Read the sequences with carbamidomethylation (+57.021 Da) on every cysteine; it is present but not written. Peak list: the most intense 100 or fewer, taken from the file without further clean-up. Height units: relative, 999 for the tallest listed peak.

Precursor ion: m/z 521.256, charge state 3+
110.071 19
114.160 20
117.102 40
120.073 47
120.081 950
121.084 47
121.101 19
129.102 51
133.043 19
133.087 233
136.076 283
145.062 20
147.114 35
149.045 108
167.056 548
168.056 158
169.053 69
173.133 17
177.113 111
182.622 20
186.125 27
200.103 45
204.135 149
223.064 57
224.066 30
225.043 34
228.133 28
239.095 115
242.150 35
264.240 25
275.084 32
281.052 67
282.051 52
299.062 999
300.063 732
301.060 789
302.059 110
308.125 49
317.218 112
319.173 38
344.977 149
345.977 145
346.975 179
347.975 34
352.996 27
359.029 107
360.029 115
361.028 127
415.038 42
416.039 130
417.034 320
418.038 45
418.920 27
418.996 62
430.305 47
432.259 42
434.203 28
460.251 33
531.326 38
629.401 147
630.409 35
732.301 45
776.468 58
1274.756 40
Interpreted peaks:
y1 +K 147.114
y2 +G 204.135
y3 +L 317.218
y4 +I 430.305
y6 +AQ 629.401
y7 +F 776.468
b2 +SG 145.062
b3 +Y 308.125
y1-H2O 129.102
y2-H2O 186.125
immonium F 120.081
immonium Y 136.076
immonium F isotope 121.084
y6 isotope 630.409
Top candidate: SGYTDDFFAQILGK
Confidence in the match: 99%
Elemental formula: C72H104N16O23 | Theoretical neutral mass: 1560.7460 Da | Bond coverage: 8 of 13 | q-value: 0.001

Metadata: Recorded for this sample: organism: Mus musculus; material: feces. Proteolytic enzyme: trypsin. Acquisition was done on Q Exactive.